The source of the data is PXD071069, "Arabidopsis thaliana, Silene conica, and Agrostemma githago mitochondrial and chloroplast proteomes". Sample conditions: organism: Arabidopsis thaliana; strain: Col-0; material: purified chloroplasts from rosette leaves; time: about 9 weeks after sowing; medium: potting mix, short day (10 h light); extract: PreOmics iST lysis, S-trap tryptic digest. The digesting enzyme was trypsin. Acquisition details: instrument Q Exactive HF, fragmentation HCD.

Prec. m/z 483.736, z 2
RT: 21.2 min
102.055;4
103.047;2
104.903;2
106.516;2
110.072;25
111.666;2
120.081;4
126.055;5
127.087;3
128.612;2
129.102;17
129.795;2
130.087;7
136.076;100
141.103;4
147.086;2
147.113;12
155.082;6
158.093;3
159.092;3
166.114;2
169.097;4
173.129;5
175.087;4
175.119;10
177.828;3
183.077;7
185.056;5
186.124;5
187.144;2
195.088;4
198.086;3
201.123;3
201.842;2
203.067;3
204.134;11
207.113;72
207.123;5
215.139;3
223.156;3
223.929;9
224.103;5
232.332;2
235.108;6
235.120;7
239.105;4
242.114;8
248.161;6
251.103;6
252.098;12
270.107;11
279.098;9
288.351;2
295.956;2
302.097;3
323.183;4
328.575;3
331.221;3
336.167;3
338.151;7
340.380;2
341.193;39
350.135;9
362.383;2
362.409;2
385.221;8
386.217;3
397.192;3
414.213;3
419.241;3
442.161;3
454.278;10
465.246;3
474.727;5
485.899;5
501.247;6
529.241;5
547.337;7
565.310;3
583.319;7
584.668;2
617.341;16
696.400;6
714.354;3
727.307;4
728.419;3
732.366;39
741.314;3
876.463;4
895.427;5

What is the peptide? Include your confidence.
AYDYIHGK (confident)

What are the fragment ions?
110.072 [imm(H)], 129.102 [y1-H2O], 130.087 [y1-NH3], 136.076 [imm(Y)], 147.113 [y1], 186.124 [y2-H2O], 195.088 [int HG], 204.134 [y2], 207.113 [a2], 235.108 [b2], 251.103 [int YD-CO], 279.098 [int YD], 323.183 [y3-H2O], 341.193 [y3], 350.135 [b3], 414.213 [int YIH], 442.161 [int YDY], 454.278 [y4], 474.727 [parent-H2O++], 529.241 [int DYIH], 617.341 [y5], 714.354 [y6-H2O], 732.366 [y6], 895.427 [y7]